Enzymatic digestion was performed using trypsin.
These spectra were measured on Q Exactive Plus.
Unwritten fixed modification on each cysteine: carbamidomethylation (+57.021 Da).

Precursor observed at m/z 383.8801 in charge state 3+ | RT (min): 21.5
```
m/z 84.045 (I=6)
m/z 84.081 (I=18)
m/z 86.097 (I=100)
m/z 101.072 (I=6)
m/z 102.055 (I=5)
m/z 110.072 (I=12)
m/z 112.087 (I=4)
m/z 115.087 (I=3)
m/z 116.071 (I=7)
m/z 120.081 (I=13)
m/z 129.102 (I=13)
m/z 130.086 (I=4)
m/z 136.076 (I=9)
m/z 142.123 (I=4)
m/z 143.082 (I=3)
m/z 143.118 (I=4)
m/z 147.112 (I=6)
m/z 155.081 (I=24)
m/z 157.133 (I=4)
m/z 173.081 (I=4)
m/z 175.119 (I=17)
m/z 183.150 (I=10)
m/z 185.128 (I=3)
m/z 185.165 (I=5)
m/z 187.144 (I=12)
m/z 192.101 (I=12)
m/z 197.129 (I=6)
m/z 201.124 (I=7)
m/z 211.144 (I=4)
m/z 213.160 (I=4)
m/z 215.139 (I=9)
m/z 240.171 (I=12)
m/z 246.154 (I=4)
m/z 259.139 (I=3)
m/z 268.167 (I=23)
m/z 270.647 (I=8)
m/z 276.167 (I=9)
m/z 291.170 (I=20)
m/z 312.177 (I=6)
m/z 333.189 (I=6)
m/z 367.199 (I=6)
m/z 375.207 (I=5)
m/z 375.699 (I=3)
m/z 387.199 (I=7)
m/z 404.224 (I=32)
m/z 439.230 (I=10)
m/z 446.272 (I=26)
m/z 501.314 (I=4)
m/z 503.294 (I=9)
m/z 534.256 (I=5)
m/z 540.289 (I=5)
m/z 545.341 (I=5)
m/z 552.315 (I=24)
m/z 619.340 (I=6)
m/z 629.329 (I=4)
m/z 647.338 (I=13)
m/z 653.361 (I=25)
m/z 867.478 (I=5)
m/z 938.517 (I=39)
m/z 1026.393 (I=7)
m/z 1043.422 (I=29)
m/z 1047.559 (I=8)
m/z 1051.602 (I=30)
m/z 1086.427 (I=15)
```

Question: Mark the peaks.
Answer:
175.119	y(1)
404.224	y(3)
503.294	y(4)
276.167	b(2)
534.256	b(4)
647.338	b(5)
387.199	b(3)-H2O
629.329	b(5)-H2O
619.340	a(5)
84.045	immonium E-H2O
84.081	immonium K-NH3
86.097	immonium L/I
101.072	immonium Q
102.055	immonium E
112.087	immonium R-NH3
120.081	immonium F

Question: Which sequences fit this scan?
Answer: KFEELVQTR
Confidence: 0.99